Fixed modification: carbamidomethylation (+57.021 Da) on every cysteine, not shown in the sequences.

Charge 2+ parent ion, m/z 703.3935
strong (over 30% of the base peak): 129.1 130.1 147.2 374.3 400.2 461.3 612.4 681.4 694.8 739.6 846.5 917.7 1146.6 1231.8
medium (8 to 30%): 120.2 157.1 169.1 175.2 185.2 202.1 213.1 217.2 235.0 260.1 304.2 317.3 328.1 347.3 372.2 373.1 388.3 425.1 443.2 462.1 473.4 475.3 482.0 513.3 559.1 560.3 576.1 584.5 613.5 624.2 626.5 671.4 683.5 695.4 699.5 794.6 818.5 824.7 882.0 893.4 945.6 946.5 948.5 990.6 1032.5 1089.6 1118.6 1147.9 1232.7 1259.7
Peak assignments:
y1 +K	147.2
y2 +L	260.1
y3 +G	317.3
y4 +G	374.3
y5 +S	461.3
y6 +V	560.3
y8 +SF	794.6
b3 +RNE	400.2
b4 +I	513.3
b5 +V	612.4
b6 +S	699.5
b7 +F	846.5
b8 +V	945.6
b8++	473.4
b9 +S	1032.5
b10 +G	1089.6
b11 +G	1146.6
b12 +L	1259.7
b6-H2O	681.4
a1	129.1
a3	372.2
a5	584.5
a6	671.4
a7	818.5
y11-NH3 or a11	1118.6
prec-H2O++	694.8
immonium F	120.2
y5 isotope	462.1
b5 isotope	613.5
What it could be:
  RNEIVSFVSGGLK | 99%
Modified residues: none
Theoretical neutral mass: 1404.7725 Da
Explained intensity: 56%
Cleavages seen: 10 of 12
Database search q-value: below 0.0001
Protein match: Methionine--tRNA ligase (metG, I7FSA8)
Residues: 192-204

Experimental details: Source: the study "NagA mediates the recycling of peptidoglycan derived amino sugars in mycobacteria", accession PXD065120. Biological source: Mycolicibacterium smegmatis. The sample: material: whole cells; medium: Middlebrook 7H9; time: mid-exponential phase (OD600 0.8); genotype: wild type. Enzyme used for proteolysis: trypsin. Source instrument: Orbitrap Fusion. Low-resolution MS/MS; allow 0.5 m/z on fragment masses.